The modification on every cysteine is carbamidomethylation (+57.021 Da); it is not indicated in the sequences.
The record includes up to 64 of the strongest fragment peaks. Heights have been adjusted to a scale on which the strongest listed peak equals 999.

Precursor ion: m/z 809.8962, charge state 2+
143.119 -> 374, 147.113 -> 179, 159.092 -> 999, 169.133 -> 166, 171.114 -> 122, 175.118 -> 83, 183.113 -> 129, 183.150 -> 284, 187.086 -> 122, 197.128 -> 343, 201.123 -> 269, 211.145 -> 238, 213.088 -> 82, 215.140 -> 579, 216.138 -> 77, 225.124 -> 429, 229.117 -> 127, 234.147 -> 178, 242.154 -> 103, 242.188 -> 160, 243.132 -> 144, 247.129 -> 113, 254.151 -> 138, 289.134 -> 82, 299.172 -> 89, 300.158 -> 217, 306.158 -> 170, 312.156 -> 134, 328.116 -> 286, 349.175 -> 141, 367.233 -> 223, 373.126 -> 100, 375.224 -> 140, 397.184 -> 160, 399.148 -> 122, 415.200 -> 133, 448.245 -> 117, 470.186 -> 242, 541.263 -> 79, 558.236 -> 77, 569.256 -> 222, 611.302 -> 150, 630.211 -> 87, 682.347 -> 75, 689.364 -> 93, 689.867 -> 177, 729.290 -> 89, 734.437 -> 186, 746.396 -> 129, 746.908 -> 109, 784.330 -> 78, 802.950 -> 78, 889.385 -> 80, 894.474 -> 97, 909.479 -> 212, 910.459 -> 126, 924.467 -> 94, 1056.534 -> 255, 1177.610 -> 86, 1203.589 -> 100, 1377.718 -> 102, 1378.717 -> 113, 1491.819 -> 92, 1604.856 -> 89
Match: EVWFFGLQYVDSK selected as M+1
Confidence: 85%
Mods: none; Molecular formula: C79H108N16O21; Calculated mass: 1616.7875 Da; Explained intensity: 29%; Cleavages seen: 9 of 12; Protein: Radixin (RDX, P35241); Organism: Homo sapiens
Marked peaks:
143.119 -> 374 (n/a), 147.113 -> 179 (y1), 159.092 -> 999 (immonium W), 169.133 -> 166 (n/a), 171.114 -> 122 (n/a), 175.118 -> 83 (n/a), 183.113 -> 129 (n/a), 183.150 -> 284 (n/a), 187.086 -> 122 (n/a), 197.128 -> 343 (n/a), 201.123 -> 269 (a2), 211.145 -> 238 (n/a), 213.088 -> 82 (n/a), 215.140 -> 579 (n/a), 216.138 -> 77 (y2-18), 225.124 -> 429 (n/a), 229.117 -> 127 (b2), 234.147 -> 178 (y2), 242.154 -> 103 (n/a), 242.188 -> 160 (n/a), 243.132 -> 144 (n/a), 247.129 -> 113 (n/a), 254.151 -> 138 (n/a), 289.134 -> 82 (n/a), 299.172 -> 89 (int. GLQ), 300.158 -> 217 (n/a), 306.158 -> 170 (n/a), 312.156 -> 134 (n/a), 328.116 -> 286 (n/a), 349.175 -> 141 (y3), 367.233 -> 223 (n/a), 373.126 -> 100 (n/a), 375.224 -> 140 (n/a), 397.184 -> 160 (b3-18), 399.148 -> 122 (n/a), 415.200 -> 133 (b3), 448.245 -> 117 (y4), 470.186 -> 242 (n/a), 541.263 -> 79 (n/a), 558.236 -> 77 (n/a), 569.256 -> 222 (n/a), 611.302 -> 150 (y5), 630.211 -> 87 (n/a), 682.347 -> 75 (n/a), 689.364 -> 93 (n/a), 689.867 -> 177 (n/a), 729.290 -> 89 (n/a), 734.437 -> 186 (n/a), 746.396 -> 129 (n/a), 746.908 -> 109 (n/a), 784.330 -> 78 (n/a), 802.950 -> 78 (n/a), 889.385 -> 80 (n/a), 894.474 -> 97 (n/a), 909.479 -> 212 (y8), 910.459 -> 126 (n/a), 924.467 -> 94 (n/a), 1056.534 -> 255 (y9), 1177.610 -> 86 (n/a), 1203.589 -> 100 (y10), 1377.718 -> 102 (n/a), 1378.717 -> 113 (n/a), 1491.819 -> 92 (n/a), 1604.856 -> 89 (n/a)

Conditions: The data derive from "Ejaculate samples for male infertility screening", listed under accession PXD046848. The sample under study is from Homo sapiens. Sample details: material: whole ejaculate; clinical group: healthy normozoospermic fertile. The digesting enzyme was trypsin. Measured on Q Exactive HF.